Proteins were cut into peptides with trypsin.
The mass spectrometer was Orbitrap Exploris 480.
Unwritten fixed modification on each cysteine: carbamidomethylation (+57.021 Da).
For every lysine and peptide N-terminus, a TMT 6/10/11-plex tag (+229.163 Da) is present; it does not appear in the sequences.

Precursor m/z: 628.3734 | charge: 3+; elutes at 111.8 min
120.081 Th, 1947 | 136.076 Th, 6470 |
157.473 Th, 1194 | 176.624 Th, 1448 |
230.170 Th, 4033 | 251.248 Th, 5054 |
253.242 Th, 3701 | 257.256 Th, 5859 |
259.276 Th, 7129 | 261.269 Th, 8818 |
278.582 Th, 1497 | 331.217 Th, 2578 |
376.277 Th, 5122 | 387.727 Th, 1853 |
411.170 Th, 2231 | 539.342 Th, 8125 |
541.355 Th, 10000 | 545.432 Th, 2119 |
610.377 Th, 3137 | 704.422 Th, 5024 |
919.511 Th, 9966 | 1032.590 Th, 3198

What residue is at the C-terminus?
The residue is lysine (K).

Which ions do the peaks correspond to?
376.28 y1 | 539.34 y2 | 610.38 y3 | 331.22 b1 | 541.36 b3 | 704.42 b4 | 919.51 b6 | 1032.59 b7 | 136.08 Imm-Y | 230.17 whole tag

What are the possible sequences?
TPLYSQLLQAYK (0.99)